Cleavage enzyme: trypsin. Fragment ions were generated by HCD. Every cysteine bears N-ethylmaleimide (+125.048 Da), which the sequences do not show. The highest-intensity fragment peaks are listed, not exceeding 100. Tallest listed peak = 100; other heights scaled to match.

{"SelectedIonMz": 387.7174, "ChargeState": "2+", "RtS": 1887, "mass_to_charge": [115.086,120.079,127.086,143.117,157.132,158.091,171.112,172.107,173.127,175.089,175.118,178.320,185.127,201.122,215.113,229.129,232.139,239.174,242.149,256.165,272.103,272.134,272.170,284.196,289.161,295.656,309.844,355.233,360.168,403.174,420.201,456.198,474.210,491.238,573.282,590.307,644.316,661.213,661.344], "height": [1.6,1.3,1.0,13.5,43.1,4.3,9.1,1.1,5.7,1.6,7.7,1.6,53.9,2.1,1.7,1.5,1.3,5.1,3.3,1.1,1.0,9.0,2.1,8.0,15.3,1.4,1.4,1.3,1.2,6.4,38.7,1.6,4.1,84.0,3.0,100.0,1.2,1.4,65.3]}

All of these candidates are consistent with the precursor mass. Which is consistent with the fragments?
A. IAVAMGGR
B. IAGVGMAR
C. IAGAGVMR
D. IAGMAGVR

Answer: A

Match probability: 0.99
Ions assigned:
mz,ion
175.118,y(1)
232.139,y(2)
289.161,y(3)
420.201,y(4)
491.238,y(5)
590.307,y(6)
295.656,y(6)^2
661.344,y(7)
185.127,b(2)
284.196,b(3)
355.233,b(4)
158.091,y(1)-NH3
215.113,y(2)-NH3
272.134,y(3)-NH3
403.174,y(4)-NH3
474.210,y(5)-NH3
573.282,y(6)-NH3
644.316,y(7)-NH3
157.132,a(2)
143.117,int AV-CO
171.112,int AV
242.149,int AVA